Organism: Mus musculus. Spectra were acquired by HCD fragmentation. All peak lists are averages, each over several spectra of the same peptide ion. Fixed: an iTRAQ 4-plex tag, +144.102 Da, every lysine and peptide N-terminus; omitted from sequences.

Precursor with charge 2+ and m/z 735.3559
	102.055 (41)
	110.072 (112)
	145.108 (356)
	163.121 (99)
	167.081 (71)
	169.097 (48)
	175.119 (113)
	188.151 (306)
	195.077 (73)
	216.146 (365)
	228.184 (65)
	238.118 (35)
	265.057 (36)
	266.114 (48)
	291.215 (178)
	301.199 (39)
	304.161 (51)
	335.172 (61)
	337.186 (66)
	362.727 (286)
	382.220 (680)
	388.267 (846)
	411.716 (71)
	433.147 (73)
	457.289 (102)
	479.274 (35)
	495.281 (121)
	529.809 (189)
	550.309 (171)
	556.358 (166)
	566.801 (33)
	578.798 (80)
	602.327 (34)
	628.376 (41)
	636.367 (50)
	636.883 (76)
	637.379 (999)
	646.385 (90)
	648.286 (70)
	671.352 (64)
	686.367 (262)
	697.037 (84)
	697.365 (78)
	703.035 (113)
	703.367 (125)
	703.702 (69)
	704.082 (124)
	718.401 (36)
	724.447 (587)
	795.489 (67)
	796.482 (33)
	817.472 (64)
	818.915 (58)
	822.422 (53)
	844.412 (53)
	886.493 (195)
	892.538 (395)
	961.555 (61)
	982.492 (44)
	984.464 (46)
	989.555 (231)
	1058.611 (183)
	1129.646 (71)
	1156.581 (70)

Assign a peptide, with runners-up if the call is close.
APS(+79.97)PAPAVS(+79.97)PK (firm)

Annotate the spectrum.
388.267: y2; 382.220: b3-H3PO4; 724.447: y6-H3PO4; 892.538: y8-H3PO4; 216.146: b1; 145.108: whole tag; 188.151: a1; 362.727: y6-H3PO4²⁺; 686.367: precursor-H3PO4²⁺; 291.215: y1; 550.309: b5-H3PO4; 556.358: y4-H3PO4; 457.289: y3-H3PO4; 578.798: y10-H3PO4²⁺; 433.147: PS(+79.97)PA internal; 411.716: y6²⁺; 648.286: b5; 1156.581: y10-H3PO4; 795.489: y7-H3PO4; 337.186: PAPA internal; 817.472: b8-H3PO4; 822.422: y6; 169.097: PA internal; 984.464: b9-H3PO4; 265.057: PS(+79.97) internal; 718.401: b7-H3PO4; 479.274: b4-H3PO4; 796.482: y7-H3PO4 isotope

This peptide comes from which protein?
Splicing factor, arginine/serine-rich 19 (Scaf1, Q5U4C3), residues 674 to 684.

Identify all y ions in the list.
y1, y2 and y6.

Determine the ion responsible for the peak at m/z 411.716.
The signal at m/z 411.716 corresponds to y6²⁺, namely the last 6 residues (PAVSPK), charge 2+.

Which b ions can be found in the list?
b1 and b5.